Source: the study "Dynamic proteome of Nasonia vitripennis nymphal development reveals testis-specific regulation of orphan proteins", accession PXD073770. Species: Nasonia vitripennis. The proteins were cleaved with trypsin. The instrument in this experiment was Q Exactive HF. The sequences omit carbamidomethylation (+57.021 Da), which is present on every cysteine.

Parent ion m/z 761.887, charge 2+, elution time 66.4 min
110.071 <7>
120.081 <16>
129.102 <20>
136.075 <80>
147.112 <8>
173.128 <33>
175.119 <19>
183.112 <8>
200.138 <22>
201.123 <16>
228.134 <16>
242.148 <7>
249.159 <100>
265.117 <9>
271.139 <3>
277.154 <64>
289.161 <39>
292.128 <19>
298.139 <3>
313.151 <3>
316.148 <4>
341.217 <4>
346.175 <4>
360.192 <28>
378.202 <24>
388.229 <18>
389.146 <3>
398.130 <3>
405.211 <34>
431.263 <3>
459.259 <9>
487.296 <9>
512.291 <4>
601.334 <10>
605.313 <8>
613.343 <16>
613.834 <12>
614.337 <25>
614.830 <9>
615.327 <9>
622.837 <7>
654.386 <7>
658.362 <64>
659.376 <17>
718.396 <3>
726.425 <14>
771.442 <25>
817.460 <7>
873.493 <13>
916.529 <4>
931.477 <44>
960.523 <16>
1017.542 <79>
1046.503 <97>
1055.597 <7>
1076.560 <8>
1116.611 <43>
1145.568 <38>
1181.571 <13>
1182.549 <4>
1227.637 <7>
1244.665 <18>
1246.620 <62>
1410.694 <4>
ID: IYTVDCLGNVVGGR
How sure: secure
Lower-ranked matches: none in contention
Mods: only the fixed ones
Chemical formula: C65H107N19O21S
Monoisotopic mass: 1521.7610 Da
Species: Nasonia vitripennis
Observed mass: 1521.759 Da
Fragment annotation:
249.16  a2
1046.50  y10
136.08  imm(Y)
658.36  y7
277.15  b2
1246.62  y12
931.48  y9
289.16  y3
1145.57  y11
173.13  TV-CO internal
360.19  b3-H2O
771.44  y8
378.20  b3
175.12  y1
388.23  y4
201.12  TV internal
601.33  y6
265.12  YT internal
487.30  y5
459.26  b4-H2O
183.11  TV-H2O internal
316.15  TVD internal
271.14  GNV internal
298.14  TVD-H2O internal
389.15  DCL internal